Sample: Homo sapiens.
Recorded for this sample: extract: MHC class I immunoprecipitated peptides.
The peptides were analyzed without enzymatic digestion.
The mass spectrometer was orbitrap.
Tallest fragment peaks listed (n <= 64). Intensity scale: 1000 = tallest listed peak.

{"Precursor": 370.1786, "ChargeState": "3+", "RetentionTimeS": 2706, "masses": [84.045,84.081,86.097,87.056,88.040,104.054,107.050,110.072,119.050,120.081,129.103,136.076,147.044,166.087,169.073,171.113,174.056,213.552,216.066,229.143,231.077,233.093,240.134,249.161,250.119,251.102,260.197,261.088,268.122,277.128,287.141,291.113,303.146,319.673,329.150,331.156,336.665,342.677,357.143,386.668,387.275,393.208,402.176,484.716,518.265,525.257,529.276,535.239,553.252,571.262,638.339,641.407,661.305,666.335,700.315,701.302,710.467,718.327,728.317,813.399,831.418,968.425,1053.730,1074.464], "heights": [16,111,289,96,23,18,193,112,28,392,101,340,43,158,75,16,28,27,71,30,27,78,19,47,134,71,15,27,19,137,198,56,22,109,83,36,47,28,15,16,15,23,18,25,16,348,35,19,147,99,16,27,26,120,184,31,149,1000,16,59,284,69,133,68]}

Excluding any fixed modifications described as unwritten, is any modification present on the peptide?
No, none.

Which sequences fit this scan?
NYLGSRDHF (99%)

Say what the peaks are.
718.327 [y6], 120.081 [imm F], 136.076 [imm Y], 86.097 [imm L/I], 831.418 [y7], 700.315 [y6-H2O], 166.087 [y1], 250.119 [a2], 110.072 [imm H], 87.056 [a1], 813.399 [y7-H2O], 331.156 [y5++], 701.302 [y6-NH3], 261.088 [b2-NH3], 661.305 [y5], 88.040 [imm D], 303.146 [y2], 171.113 [int. LG]

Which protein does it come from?
E3 ubiquitin-protein ligase XIAP (XIAP, P98170), residues 119 to 127.

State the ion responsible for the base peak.
That's y6 at m/z 718.327, in other words the last 6 residues (GSRDHF), charge 1+.

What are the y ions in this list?
y1, y2, y5, y6 and y7.

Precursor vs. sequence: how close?
By calculation the m/z is 370.1772, which means an error of +3.8 ppm.